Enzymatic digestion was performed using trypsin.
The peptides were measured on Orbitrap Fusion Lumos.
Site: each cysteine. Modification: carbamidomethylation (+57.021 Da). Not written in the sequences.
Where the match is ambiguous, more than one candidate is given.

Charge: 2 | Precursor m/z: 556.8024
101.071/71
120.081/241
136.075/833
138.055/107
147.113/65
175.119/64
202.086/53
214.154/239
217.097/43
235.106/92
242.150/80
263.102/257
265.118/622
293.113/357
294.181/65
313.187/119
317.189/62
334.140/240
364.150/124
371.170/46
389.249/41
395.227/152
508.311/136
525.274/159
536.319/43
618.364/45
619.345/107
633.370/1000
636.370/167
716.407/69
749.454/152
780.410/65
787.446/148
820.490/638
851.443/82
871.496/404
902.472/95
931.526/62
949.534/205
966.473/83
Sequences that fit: {"YEAIQLTFK": 0.99}
PTMs: none
Molecular formula: C53H81N11O15
Precursor mass error: -1.0 ppm
Bonds covered: 8 of 8
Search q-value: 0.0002
Order taken from the database: none
Peak labels:
Y immonium 136.075
y_7 820.490
a_2 265.118
b_2 293.113
F immonium 120.081
internal IQ-CO 214.154
y_8 949.534
y_5 636.370
y_6 749.454
y_3 395.227
y_4 508.311
b_3 364.150
internal AIQ 313.187
y_5-NH3 619.345
internal IQ 242.150
Q immonium 101.071
y_1 147.113
y_2 294.181
y_8-H2O 931.526
y_5-H2O 618.364